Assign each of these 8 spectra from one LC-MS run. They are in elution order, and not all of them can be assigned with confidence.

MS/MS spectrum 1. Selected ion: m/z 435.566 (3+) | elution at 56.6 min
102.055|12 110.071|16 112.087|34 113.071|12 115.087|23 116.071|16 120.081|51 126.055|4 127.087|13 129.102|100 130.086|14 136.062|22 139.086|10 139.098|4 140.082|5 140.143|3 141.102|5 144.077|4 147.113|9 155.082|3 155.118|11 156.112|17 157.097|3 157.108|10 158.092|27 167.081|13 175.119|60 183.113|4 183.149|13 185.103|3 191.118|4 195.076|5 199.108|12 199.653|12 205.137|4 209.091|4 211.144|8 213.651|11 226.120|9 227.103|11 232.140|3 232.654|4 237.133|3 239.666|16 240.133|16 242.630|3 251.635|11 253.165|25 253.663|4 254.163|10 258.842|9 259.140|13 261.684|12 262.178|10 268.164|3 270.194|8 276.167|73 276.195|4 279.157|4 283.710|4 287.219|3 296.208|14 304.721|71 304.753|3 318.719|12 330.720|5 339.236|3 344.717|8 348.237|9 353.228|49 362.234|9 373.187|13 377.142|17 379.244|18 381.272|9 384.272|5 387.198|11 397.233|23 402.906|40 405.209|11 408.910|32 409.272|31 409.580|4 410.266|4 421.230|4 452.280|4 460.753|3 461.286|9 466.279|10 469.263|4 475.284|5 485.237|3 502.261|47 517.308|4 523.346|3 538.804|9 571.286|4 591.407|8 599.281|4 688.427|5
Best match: LRRPLS[Phospho]PETR
Match confidence: confident, 99%
Interpreted peaks: y2 276.167, y1 175.119, b6-H3PO4^2+ 353.228, y4 502.261, precursor-H3PO4^3+ 402.906, imm. R-NH3 112.087, b3-NH3 409.272, y1-NH3 158.092, b2-NH3 253.165, y2-NH3 259.140, b2-NH3^2+ 127.087, imm. E 102.055, b5^2+ 318.719, y3 405.209, y3-H2O 387.198, b3^2+ 213.651, y4^2+ 251.635, b4^2+ 262.178, y1-H2O 157.108, b8-H3PO4^2+ 466.279, b2 270.194, b4-NH3^2+ 253.663, b3-NH3^2+ 205.137, y8-H3PO4^2+ 469.263, y5-H3PO4 571.286, y4-H2O^2+ 242.630, b4 523.346, y4-NH3 485.237

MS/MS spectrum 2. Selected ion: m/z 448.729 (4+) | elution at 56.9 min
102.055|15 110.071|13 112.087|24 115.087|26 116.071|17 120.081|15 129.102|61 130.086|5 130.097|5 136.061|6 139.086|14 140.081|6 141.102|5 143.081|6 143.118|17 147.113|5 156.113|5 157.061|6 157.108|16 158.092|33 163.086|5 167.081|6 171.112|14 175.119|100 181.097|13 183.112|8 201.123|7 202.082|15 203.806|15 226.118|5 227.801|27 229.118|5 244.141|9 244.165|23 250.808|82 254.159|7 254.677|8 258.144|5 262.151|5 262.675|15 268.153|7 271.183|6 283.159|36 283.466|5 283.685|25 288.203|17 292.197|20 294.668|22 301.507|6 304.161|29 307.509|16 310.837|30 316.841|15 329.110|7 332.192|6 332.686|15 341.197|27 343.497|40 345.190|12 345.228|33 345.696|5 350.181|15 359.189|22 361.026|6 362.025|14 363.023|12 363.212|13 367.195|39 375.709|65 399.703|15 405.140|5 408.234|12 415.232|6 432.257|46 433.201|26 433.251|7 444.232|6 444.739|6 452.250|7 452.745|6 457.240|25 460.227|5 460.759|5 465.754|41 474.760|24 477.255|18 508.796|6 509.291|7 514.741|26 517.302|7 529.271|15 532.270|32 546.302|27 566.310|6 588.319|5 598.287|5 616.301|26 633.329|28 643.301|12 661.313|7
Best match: RRPRDS[Phospho]PTLSNSGIR
Match confidence: confident, 98%
Interpreted peaks: y1 175.119, b6-H3PO4^2+ 375.709, y4 432.257, y1-NH3 158.092, y3 345.228, y6 633.329, b5^2+ 341.197, b5^3+ 227.801, y5 546.302, y6-NH3 616.301, b8-H2O^2+ 514.741, b4^2+ 283.685, b8-H3PO4^2+ 474.760, imm. R-NH3 112.087, y2 288.203, b2^2+ 157.108, y5-NH3 529.271, b5-NH3^2+ 332.686, y4-NH3 415.232, precursor-H2O^4+ 444.232, b5-H2O^2+ 332.192, b6^3+ 283.466, internal SGI 258.144

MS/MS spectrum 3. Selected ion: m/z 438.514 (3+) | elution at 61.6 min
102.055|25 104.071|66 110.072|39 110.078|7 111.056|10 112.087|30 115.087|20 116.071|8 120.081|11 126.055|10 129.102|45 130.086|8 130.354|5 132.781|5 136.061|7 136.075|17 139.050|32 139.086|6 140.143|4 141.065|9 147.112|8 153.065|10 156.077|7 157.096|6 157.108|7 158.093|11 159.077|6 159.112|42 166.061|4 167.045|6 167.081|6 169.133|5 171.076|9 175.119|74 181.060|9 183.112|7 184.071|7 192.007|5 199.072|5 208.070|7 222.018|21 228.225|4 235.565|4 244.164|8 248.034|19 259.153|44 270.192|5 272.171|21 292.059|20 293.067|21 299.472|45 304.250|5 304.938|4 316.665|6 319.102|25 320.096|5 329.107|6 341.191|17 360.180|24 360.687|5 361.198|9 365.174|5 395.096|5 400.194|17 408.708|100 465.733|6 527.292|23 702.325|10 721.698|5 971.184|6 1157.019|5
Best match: ESS[Phospho]NPSDRWR
Match confidence: tentative, 50%
Also possible: ES[Phospho]SNPSDRWR (tentative, 45%)
Interpreted peaks (first sequence): y6^2+ 408.708, y1 175.119, y3^2+ 259.153, imm. R-NH3 112.087, a1 102.055, y5^2+ 360.180, y6-NH3^2+ 400.194, y1-NH3 158.093, y5-NH3 702.325, y2 361.198, y1-H2O 157.108, y7^2+ 465.733, y4^2+ 316.665, b2-H2O 199.072

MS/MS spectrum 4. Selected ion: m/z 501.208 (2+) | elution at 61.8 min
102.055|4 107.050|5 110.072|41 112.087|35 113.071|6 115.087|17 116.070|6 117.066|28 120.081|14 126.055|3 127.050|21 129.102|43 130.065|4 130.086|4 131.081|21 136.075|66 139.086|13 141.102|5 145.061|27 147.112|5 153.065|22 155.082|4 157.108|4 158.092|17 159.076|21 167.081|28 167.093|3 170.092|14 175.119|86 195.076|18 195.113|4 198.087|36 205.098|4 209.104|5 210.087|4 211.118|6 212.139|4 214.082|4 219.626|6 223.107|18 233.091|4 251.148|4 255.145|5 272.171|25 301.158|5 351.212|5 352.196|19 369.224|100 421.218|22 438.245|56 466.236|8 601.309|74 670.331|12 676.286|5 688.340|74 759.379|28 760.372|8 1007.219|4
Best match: GSASYS[Phospho]PPR
Match confidence: confident, 99%
Interpreted peaks: y3 369.224, y1 175.119, y6-H3PO4 688.340, y5-H3PO4 601.309, imm. Y 136.075, y4-H3PO4 438.245, b3-H2O 198.087, imm. R-NH3 112.087, a2 117.066, y7-H3PO4 759.379, b2 145.061, y2 272.171, internal SA 159.076, internal SA-CO 131.081, b2-H2O 127.050, y3-NH3 352.196, y1-NH3 158.092, y4-H3PO4^2+ 219.626, y3-H2O 351.212, y5-H3PO4^2+ 301.158, y2-NH3 255.145, internal PP 195.113, y1-H2O 157.108

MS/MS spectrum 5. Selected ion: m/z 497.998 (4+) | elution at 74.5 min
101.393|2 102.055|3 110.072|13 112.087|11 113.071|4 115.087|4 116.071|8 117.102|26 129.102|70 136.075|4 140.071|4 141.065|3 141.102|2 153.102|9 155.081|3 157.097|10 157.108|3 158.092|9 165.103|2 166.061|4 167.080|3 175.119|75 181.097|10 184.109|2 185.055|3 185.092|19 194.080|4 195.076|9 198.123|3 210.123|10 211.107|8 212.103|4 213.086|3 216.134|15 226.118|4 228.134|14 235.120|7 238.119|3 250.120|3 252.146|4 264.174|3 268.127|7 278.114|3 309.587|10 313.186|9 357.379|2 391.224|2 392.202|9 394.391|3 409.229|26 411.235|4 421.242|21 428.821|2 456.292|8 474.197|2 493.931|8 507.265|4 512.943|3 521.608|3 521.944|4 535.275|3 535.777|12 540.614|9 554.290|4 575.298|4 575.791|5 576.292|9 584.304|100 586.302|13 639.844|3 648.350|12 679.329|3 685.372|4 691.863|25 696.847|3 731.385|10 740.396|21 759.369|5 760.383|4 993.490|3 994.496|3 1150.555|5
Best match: VQTT[Phospho]PSKPGGDRYIPHR
Match confidence: leaning, 75%
Also possible: VQT[Phospho]TPSKPGGDRYIPHR (doubtful, 25%)
Interpreted peaks (first sequence): y10^2+ 584.304, y1 175.119, y3 409.229, y12^2+ 691.863, y13^2+ 740.396, y6^2+ 421.242, internal PS 185.092, internal SK 216.134, b2 228.134, imm. H 110.072, y11^2+ 648.350, y9^2+ 535.777, imm. R-NH3 112.087, internal PS-CO 157.097, b2-H2O 210.123, y13-H2O^2+ 731.385, y1-NH3 158.092, internal PSK 313.186, y3-NH3 392.202, b2-NH3 211.107, y13^3+ 493.931, internal PH 235.120, y10-NH3^2+ 575.791, imm. Y 136.075, y10-H2O^2+ 575.298, y8^2+ 507.265, y5 685.372, internal PGG 212.103, y1-H2O 157.108, internal PS-H2O 167.080, internal SK-H2O 198.123, y11-NH3^2+ 639.844, internal PG 155.081

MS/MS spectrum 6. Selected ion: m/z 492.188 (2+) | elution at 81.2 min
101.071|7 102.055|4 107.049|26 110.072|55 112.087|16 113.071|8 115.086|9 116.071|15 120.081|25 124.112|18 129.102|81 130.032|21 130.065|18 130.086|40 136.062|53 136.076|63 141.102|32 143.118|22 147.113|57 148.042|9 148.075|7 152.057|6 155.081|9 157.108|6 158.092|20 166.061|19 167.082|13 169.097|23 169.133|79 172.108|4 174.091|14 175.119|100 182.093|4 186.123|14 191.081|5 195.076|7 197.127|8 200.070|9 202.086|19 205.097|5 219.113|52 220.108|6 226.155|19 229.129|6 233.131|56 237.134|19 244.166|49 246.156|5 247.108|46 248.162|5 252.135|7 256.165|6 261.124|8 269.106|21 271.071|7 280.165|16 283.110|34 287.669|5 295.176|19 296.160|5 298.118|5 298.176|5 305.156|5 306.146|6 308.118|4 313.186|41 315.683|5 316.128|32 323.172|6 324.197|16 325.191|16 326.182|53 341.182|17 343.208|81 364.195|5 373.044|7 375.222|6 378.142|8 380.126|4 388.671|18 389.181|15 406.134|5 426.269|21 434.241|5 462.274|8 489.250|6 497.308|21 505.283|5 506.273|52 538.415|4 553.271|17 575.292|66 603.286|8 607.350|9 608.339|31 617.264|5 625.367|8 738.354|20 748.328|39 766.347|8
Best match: M[Oxidation]YS[Phospho]YPAR
Match confidence: fairly confident, 95%
Interpreted peaks: y1 175.119, y3 343.208, y5-H3PO4 575.292, imm. Y 136.076, y3-NH3 326.182, y4 506.273, b2-CH4SO 247.108, a2 283.110, y6-H3PO4 738.354, y1-NH3 158.092, imm. R-NH3 112.087, y4-NH3 489.250, y1-H2O 157.108, y2-NH3 229.129, y2 246.156, b3-H3PO4 380.126

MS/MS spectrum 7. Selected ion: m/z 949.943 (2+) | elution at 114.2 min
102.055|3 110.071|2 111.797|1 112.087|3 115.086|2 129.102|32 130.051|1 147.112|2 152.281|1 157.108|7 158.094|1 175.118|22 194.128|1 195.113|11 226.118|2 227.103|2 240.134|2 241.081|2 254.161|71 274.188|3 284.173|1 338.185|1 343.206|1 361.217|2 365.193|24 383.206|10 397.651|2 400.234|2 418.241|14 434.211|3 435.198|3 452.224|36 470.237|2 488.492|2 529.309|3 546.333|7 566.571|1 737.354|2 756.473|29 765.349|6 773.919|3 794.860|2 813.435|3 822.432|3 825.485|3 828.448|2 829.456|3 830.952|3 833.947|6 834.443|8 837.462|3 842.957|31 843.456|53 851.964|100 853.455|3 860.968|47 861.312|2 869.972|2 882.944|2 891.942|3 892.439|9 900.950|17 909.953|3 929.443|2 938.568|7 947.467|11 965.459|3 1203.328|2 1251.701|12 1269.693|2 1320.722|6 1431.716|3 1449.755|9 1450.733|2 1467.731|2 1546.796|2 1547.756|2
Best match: RPES[Phospho]PSEIS[Phospho]PIKGSVR
Match confidence: confident, 98%
Interpreted peaks: b2 254.161, b4-H3PO4 452.224, y7 756.473, b3-H2O 365.193, y1 175.118, precursor-H3PO4^2+ 900.950, y4 418.241, y12-H3PO4 1251.701, b3 383.206, y1-H2O 157.108, y9-H3PO4 938.568, y5 546.333, b7-H3PO4 765.349, imm. E 102.055, y2 274.188, y8-H3PO4 825.485, imm. R-NH3 112.087, y5-NH3 529.309, y3 361.217, y14-H3PO4 1547.756, y4-H2O 400.234, y1-NH3 158.094, y3-H2O 343.206

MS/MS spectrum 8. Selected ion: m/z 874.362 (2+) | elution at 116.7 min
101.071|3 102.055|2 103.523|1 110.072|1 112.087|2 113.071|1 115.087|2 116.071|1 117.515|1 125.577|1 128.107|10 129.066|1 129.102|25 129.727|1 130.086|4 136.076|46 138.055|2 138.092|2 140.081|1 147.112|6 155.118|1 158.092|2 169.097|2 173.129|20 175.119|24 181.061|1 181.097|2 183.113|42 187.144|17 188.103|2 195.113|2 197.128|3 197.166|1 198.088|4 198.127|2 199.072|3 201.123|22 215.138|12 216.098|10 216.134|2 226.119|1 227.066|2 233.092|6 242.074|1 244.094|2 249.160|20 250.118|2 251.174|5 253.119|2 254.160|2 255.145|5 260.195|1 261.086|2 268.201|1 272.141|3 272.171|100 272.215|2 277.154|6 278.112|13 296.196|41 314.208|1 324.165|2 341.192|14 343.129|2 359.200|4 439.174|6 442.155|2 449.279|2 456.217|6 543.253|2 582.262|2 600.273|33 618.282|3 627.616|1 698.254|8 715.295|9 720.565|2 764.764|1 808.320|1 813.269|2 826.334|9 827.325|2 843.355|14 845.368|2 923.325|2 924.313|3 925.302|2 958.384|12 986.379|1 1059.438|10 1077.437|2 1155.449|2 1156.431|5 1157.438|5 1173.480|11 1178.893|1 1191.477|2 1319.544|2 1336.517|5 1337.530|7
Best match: VTLYNTDQDGSDS[Phospho]PR
Match confidence: confident, 99%
Interpreted peaks: y2 272.171, imm. Y 136.076, b2-H2O 183.113, b3-H2O 296.196, y6-H3PO4 600.273, y1 175.119, b2 201.123, internal LY-CO 249.160, a2 173.129, internal TL-CO 187.144, y3-H3PO4 341.192, y8-H3PO4 843.355, internal YN 278.112, y9-H3PO4 958.384, internal TL 215.138, y11-H3PO4 1173.480, internal NT 216.098, y10-H3PO4 1059.438, y7-H3PO4 715.295, y6 698.254, y3 439.174, y4-H3PO4 456.217, internal LY 277.154, y2-NH3 255.145, internal NT-H2O 198.088, imm. Q 101.071, internal TL-H2O 197.128, y8-NH3 924.313, internal NT-CO 188.103, y5-H3PO4 543.253, internal YN-CO 250.118, y1-NH3 158.092, internal DQ 244.094, y7 813.269, y8-H2O 923.325, imm. R-NH3 112.087, y2-H2O 254.160, b3 314.208

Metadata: This sample is of Homo sapiens origin. Sample details: health: multiple myeloma; strain: MM.1S; extract: phosphopeptide enrichment (Fe3+-IMAC). Cleavage enzyme: trypsin. The fragmentation method was HCD, and the measurements were made on Q Exactive Plus.